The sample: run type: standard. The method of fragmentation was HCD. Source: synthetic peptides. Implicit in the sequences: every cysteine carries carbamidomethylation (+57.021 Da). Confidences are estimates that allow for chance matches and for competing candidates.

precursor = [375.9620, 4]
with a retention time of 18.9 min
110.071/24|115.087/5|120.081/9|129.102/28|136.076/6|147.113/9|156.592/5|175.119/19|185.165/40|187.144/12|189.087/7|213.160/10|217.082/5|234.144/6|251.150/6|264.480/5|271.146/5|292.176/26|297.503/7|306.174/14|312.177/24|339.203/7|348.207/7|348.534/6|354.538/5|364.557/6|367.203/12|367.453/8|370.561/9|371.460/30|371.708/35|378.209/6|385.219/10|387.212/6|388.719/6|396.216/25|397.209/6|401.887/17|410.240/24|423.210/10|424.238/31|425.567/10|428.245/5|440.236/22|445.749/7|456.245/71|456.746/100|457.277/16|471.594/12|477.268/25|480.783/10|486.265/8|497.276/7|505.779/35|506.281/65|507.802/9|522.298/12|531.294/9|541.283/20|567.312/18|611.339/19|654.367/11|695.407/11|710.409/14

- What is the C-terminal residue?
  R, that is, arginine.

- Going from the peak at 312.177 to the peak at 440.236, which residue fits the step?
  The observed gap, 128.059, agrees with the residue mass of glutamine (Q), 128.059.

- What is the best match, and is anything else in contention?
  * AFRVHVHLTQHR - 0.99

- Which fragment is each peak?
  110.071	imm(H)
120.081	imm(F)
156.592	y2++
175.119	y1+
264.480	y6+++
271.146	y4++
297.503	y7+++
306.174	b5++
312.177	y2+
354.538	b9+++
371.460	p-H2O++++
371.708	p-NH3++++
387.212	y6-H2O++
396.216	y6++
423.210	y3-NH3+
424.238	b7++
428.245	y10+++
440.236	y3+
445.749	y7++
477.268	y11+++
480.783	b8++
522.298	b9-H2O++
541.283	y4+
611.339	b5+
654.367	y5+
710.409	b6+

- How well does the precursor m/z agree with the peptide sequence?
  With a calculated m/z of 375.9628, the error comes to -2.2 ppm.